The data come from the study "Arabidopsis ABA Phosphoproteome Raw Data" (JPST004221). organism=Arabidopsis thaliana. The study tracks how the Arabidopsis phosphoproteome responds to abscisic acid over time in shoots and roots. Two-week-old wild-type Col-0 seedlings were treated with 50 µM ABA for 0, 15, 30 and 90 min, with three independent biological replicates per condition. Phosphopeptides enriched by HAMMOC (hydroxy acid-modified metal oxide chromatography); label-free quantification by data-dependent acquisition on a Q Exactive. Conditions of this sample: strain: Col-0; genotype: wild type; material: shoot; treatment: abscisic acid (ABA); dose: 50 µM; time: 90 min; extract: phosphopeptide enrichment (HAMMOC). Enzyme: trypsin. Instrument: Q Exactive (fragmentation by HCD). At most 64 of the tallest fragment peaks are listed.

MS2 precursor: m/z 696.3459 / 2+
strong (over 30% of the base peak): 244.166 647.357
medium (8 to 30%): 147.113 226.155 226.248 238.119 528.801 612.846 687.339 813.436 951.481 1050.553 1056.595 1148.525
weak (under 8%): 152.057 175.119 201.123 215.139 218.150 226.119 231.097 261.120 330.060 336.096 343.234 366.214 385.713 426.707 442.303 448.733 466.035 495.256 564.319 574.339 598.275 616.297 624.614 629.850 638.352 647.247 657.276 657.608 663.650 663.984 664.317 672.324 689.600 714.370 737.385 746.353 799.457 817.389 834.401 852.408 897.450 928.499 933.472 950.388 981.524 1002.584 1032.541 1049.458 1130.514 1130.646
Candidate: S(ph)PAKEEIDVVPK
Probability: 99%
Lower-ranked matches: -
Calculated mass: 1390.6745 Da
Mass error: +2.0 ppm
Bonds covered: 9 of 11
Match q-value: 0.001
Observed mass: 1390.677 Da
Order not fixed by the main ion series: E6-D8
Fragment annotation: y1 (147.113); y2-H2O (226.155); b3-H3PO4 (238.119); y2 (244.166); b3 (336.096); y3 (343.234); b4-H3PO4 (366.214); b8-H3PO4^2 (426.707); y4 (442.303); b5-H3PO4 (495.256); y9^2 (528.801); y10^2 (564.319); y11^2 (612.846); p-H3PO4^2 (647.357); p-H2O^2 (687.339); b7-H3PO4 (737.385); y7 (799.457); b8-H3PO4 (852.408); y8 (928.499); b8 (950.388); b9-H3PO4 (951.481); b9 (1049.458); b10-H3PO4 (1050.553); y9 (1056.595); b10-H2O (1130.514); b10 (1148.525)